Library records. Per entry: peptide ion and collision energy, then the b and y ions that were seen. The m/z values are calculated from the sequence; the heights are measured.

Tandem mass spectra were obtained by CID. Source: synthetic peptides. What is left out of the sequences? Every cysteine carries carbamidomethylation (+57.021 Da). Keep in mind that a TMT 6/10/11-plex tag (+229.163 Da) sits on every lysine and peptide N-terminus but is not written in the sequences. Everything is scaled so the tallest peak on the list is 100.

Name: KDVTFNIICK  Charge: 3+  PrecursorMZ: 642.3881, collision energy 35
* 268.657 -> 1 <y2^2>
* 294.218 -> 1 <b1^2>
* 325.199 -> 2 <y3^2>
* 351.731 -> 38 <b2^2>
* 376.276 -> 13 <y1>
* 401.265 -> 10 <b3^2>
* 451.789 -> 11 <b4^2>
* 512.297 -> 4 <y6^2>
* 525.323 -> 18 <b5^2>
* 536.306 -> 57 <y2>
* 582.345 -> 100 <b6^2>
* 612.355 -> 2 <y8^2>
* 649.390 -> 34 <y3>
* 695.429 -> 43 <b8^2>
* 702.455 -> 3 <b2>
* 762.474 -> 11 <y4>
* 775.444 -> 7 <b9^2>
* 801.523 -> 2 <b3>
* 876.517 -> 13 <y5>
* 902.571 -> 3 <b4>
* 1023.586 -> 4 <y6>
* 1049.640 -> 2 <b5>
* 1124.634 -> 3 <y7>
* 1163.682 -> 3 <b6>
* 1223.702 -> 5 <y8>
* 1276.767 -> 2 <b7>

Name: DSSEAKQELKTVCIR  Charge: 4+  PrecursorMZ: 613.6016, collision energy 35
* 175.119 -> 2 <y1>
* 274.155 -> 2 <y4^2>
* 288.203 -> 2 <y2>
* 345.197 -> 11 <b1>
* 432.229 -> 5 <b2>
* 448.234 -> 5 <y3>
* 503.307 -> 5 <y6^2>
* 519.261 -> 4 <b3>
* 538.803 -> 14 <b6^2>
* 547.302 -> 5 <y4>
* 559.849 -> 39 <y7^2>
* 578.355 -> 6 <y10^3>
* 602.019 -> 26 <b10^3>
* 602.832 -> 96 <b7^2>
* 624.371 -> 6 <y8^2>
* 635.701 -> 17 <b11^3>
* 645.048 -> 3 <y12^3>
* 648.350 -> 25 <y5>
* 667.354 -> 35 <b8^2>
* 668.724 -> 24 <b12^3>
* 674.059 -> 6 <y13^3>
* 688.400 -> 11 <y9^2>
* 719.341 -> 5 <b5>
* 722.068 -> 56 <b13^3>
* 723.896 -> 5 <b9^2>
* 759.762 -> 100 <b14^3>
* 867.029 -> 3 <y10^2>
* 902.548 -> 3 <y11^2>
* 967.069 -> 1 <y12^2>
* 1005.608 -> 4 <y6>
* 1054.101 -> 1 <y14^2>
* 1076.599 -> 2 <b6>

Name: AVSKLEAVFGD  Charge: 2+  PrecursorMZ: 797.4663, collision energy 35
* 301.207 -> 4 <b1>
* 338.135 -> 1 <y3>
* 400.276 -> 4 <b2>
* 479.328 -> 4 <b5^2>
* 487.308 -> 2 <b3>
* 543.850 -> 47 <b6^2>
* 579.368 -> 70 <b7^2>
* 628.903 -> 100 <b8^2>
* 702.437 -> 59 <b9^2>
* 730.948 -> 31 <b10^2>
* 844.566 -> 2 <b4>
* 957.650 -> 3 <b5>
* 1086.692 -> 3 <b6>
* 1107.625 -> 1 <y8>
* 1157.729 -> 3 <b7>
* 1194.657 -> 4 <y9>
* 1256.798 -> 2 <b8>
* 1293.725 -> 2 <y10>